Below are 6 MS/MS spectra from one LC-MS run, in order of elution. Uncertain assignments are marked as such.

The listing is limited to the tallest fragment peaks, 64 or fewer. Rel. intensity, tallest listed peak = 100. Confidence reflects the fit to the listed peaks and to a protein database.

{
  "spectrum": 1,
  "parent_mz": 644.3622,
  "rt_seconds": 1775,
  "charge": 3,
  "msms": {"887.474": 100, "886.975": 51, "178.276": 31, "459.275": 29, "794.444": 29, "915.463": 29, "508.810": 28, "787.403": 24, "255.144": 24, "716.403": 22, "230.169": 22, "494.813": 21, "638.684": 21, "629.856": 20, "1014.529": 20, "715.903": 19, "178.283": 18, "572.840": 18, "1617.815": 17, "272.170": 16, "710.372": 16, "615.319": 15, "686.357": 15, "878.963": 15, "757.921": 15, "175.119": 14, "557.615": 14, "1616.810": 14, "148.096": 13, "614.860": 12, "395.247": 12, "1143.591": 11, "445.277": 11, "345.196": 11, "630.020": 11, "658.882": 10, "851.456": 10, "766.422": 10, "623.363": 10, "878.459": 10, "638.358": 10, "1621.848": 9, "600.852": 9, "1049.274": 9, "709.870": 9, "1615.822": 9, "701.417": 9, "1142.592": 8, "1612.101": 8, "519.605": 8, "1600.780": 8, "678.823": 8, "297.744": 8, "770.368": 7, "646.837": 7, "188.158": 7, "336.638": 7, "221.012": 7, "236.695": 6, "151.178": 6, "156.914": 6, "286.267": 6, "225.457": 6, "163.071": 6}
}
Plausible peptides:
#1 (tmt)-DSK(tmt)QVQTANTQPR: 0.99
PTMs: a TMT 6/10/11-plex tag on the N-terminus and a TMT 6/10/11-plex tag on K3
Bond coverage: 11 of 12
Observed mass: 1930.065 Da
Specificity: one end was not made by the enzyme
Order not fixed by the main ion series: S2-K3
Peak labels: 175.12 [y1], 230.17 [intact tag], 255.14 [y2-NH3], 272.17 [y2], 345.20 [b1], 395.25 [b3++], 459.28 [b4++], 508.81 [b5++], 572.84 [b6++], 615.32 [y5], 623.36 [b7++], 638.36 [parent-H2O+++], 638.68 [parent-NH3+++], 658.88 [b8++], 686.36 [y6], 715.90 [b9++], 716.40 [b9++ M+1], 766.42 [b10++], 787.40 [y7], 915.46 [y8], 1014.53 [y9], 1142.59 [y10], 1143.59 [y10 M+1]

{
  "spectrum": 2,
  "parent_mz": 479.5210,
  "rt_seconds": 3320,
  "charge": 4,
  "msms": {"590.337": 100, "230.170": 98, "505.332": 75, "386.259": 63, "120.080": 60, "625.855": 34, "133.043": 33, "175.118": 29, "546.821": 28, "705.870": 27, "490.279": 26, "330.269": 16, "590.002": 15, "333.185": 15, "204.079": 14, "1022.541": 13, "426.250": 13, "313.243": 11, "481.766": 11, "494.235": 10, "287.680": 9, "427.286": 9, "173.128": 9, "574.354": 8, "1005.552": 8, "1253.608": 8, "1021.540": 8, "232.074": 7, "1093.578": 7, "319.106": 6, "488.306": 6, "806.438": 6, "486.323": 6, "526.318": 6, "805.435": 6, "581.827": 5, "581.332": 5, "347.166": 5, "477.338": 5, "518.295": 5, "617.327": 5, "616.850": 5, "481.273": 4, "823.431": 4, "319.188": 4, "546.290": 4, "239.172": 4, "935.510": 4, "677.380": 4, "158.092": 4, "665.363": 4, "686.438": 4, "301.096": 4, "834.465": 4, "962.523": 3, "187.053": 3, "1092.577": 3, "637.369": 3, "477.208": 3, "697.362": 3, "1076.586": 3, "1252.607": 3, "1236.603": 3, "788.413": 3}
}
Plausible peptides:
#1 FK(tmt)C(cam)ASLQK(tmt)FGDR: 0.99
PTMs: a TMT 6/10/11-plex tag on K2, carbamidomethylation on C3 and a TMT 6/10/11-plex tag on K8
Bond coverage: 10 of 11
Observed mass: 1914.055 Da
Order not fixed by the main ion series: G10-D11
Peak labels: 120.08 [imm F], 133.04 [imm C(cam)], 158.09 [y1-NH3], 175.12 [y1], 204.08 [internal-C(cam)A-CO], 230.17 [intact tag], 232.07 [internal-C(cam)A], 301.10 [internal-C(cam)AS-H2O], 319.11 [internal-C(cam)AS], 333.19 [b3++], 347.17 [y3], 426.25 [y5++], 477.21 [y4-NH3], 477.34 [a2], 481.27 [y6-H2O++], 481.77 [y6-NH3++], 486.32 [internal-QK(tmt)], 488.31 [b2-NH3], 490.28 [y6++], 494.24 [y4], 505.33 [b2], 518.30 [internal-K(tmt)C(cam)], 546.82 [y7++], 581.33 [y8-H2O++], 581.83 [y8-NH3++], 590.00 [y11+++], 590.34 [y8++], 616.85 [y9-H2O++], 625.86 [y9++], 637.37 [a3], 665.36 [b3], 677.38 [internal-K(tmt)FGD], 686.44 [internal-SLQK(tmt)], 697.36 [y10-NH3++], 705.87 [y10++], 823.43 [b5], 834.47 [y5-NH3], 962.52 [y6-NH3]

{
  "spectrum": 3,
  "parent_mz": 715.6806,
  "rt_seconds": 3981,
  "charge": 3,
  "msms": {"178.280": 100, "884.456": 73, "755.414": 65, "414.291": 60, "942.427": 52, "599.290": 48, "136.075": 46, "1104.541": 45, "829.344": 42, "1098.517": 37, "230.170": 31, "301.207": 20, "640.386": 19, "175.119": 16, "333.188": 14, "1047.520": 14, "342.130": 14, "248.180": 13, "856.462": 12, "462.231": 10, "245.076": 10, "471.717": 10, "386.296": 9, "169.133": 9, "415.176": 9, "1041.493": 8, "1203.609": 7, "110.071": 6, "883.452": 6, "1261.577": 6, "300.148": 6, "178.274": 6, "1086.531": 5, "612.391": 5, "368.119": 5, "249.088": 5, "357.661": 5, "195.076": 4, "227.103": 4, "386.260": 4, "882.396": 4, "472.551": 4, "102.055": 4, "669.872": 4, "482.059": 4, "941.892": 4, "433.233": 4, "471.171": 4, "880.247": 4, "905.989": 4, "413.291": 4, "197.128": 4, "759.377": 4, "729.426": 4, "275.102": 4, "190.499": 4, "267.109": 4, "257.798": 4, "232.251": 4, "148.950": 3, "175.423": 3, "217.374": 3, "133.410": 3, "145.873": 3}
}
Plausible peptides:
#1 (tmt)-ALPEDEYGVIDDHEGTR: 0.99
PTMs: a TMT 6/10/11-plex tag on the N-terminus
Bond coverage: 14 of 16
Observed mass: 2144.020 Da
Specificity: one end was not made by the enzyme
Order not fixed by the main ion series: P3-E4, G15-T16
Peak labels: 102.06 [imm E], 110.07 [imm H], 136.08 [imm Y], 175.12 [y1], 227.10 [internal-PE], 230.17 [intact tag], 245.08 [internal-ED], 267.11 [internal-HE], 300.15 [y5++], 301.21 [b1], 333.19 [y3], 342.13 [internal-PED], 357.66 [y6++], 368.12 [internal-DDH], 386.30 [a2], 414.29 [b2], 415.18 [y7++], 462.23 [y4], 471.17 [internal-PEDE], 471.72 [y8++], 599.29 [y5], 612.39 [a4], 640.39 [b4], 755.41 [b5], 829.34 [y7], 856.46 [a6], 884.46 [b6], 942.43 [y8], 1041.49 [y9], 1047.52 [b7], 1086.53 [b8-H2O], 1098.52 [y10], 1104.54 [b8], 1203.61 [b9], 1261.58 [y11]

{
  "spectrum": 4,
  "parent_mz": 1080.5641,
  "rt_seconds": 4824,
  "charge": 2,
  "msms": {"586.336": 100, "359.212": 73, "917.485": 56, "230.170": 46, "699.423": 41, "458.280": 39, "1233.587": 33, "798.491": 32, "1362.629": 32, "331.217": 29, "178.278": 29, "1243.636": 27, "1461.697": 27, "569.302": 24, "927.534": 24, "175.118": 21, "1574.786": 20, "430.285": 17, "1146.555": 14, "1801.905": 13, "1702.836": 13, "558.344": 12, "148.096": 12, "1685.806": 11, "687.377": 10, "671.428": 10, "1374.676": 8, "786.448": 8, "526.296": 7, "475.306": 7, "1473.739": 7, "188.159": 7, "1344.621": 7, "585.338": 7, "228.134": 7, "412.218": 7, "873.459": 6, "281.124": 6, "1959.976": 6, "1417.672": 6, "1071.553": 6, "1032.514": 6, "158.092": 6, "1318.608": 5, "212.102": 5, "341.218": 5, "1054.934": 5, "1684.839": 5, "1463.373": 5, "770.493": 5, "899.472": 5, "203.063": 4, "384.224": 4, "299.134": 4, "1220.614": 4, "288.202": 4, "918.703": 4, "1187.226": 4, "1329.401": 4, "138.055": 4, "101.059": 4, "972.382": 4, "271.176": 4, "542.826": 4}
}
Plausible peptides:
#1 (tmt)-EVQMVESGGDLVTPGGSLR: 0.75
Observed mass: 2159.114 Da
Peak labels: 158.09 [y1-NH3], 175.12 [y1], 212.10 [internal-PGG], 228.13 [internal-VQ], 230.17 [intact tag], 271.18 [y2-NH3], 288.20 [y2], 299.13 [internal-PGGS], 331.22 [a1], 359.21 [b1], 412.22 [internal-PGGSL], 430.29 [a2], 458.28 [b2], 558.34 [a3], 586.34 [b3], 687.38 [y7], 786.45 [y8], 1032.51 [b7], 1071.55 [parent-H2O++], 1146.56 [b9], 1374.68 [b11], 1473.74 [b12], 1574.79 [b13], 1684.84 [y17-H2O], 1685.81 [y17-NH3], 1702.84 [y17], 1801.91 [y18]

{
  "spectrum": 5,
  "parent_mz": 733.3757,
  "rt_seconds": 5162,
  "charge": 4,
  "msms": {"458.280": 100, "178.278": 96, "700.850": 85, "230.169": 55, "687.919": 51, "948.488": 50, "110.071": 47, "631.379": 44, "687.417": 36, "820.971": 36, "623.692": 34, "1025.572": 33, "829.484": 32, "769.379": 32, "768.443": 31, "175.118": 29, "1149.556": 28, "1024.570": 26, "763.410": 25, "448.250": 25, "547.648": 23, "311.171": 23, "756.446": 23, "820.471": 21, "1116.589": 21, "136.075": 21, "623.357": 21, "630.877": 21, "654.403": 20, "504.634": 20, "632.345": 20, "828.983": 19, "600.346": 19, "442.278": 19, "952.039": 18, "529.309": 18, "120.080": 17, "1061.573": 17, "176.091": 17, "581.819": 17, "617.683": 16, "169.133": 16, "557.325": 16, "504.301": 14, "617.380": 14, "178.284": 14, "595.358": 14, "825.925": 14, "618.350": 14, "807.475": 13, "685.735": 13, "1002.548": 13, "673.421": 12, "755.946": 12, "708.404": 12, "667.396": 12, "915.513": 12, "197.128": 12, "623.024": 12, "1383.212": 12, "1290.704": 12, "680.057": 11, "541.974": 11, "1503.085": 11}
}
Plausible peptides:
#1 (tmt)-K(succ)PVNFSNYIHPVC(cam)LPDRDTATR isolated at M+1: 0.90
PTMs: a TMT 6/10/11-plex tag on the N-terminus, succinylation on K1 and carbamidomethylation on C13
Bond coverage: 11 of 21
Observed mass: 2929.474 Da (M+1 peak)
Order not fixed by the main ion series: P2-V3, P11-D18, T19-T21
Peak labels: 110.07 [imm H], 120.08 [imm F], 136.08 [imm Y], 175.12 [y1], 230.17 [intact tag], 311.17 [internal-PVN], 448.25 [y4], 458.28 [b1], 654.40 [b3], 700.85 [y12++], 768.44 [b4], 769.38 [y13++], 825.93 [y14++], 915.51 [b5], 1002.55 [b6], 1116.59 [b7]

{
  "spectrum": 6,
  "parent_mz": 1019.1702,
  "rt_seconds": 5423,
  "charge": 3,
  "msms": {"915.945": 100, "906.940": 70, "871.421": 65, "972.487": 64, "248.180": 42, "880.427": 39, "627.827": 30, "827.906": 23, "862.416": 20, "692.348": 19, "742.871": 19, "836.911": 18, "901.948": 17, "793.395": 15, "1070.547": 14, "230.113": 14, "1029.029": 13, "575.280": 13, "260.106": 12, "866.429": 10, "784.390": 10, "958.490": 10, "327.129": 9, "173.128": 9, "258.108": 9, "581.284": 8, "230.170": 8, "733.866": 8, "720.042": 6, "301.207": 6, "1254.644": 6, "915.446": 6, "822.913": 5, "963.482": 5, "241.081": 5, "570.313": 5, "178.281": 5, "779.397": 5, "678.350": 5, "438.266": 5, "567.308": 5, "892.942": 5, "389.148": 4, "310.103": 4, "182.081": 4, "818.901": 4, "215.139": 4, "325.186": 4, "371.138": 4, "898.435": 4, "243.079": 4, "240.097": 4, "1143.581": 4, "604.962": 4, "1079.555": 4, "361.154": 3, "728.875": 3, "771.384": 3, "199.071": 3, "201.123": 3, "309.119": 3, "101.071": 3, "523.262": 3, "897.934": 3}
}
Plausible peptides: unidentified
Observed mass: 3054.489 Da

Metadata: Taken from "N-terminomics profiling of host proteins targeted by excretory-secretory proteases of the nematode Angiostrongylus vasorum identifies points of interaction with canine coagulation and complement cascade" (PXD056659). Species listed for the study: Canis lupus familiaris and Angiostrongylus vasorum. The study asks which canine blood proteins are cleaved by excretory/secretory proteins (ESP, containing proteases) of the nematode Angiostrongylus vasorum. Plasma and serum from 5 healthy dogs were incubated with ESP or PBS. N-terminal peptides were enriched by TAILS with TMT10plex labelling, so each run holds all 10 samples of one material, injected in technical triplicate. ProteoMiner enrichment, reduction/alkylation, TMT10plex N-terminal labelling, pooling, trypsin digestion, HPG-ALD polymer negative selection (TAILS), C18 cleanup; nanoLC C18 Orbitrap Fusion Lumos DDA, HCD, positive mode. The sample: material: serum; health: healthy; tmt channels: Angiostrongylus vasorum ESP-treated and PBS control, 5 dogs each; extract: post-polymer N-terminal peptides (TAILS). The proteins were cleaved with trypsin. Instrument: Orbitrap Fusion Lumos (fragmentation by HCD).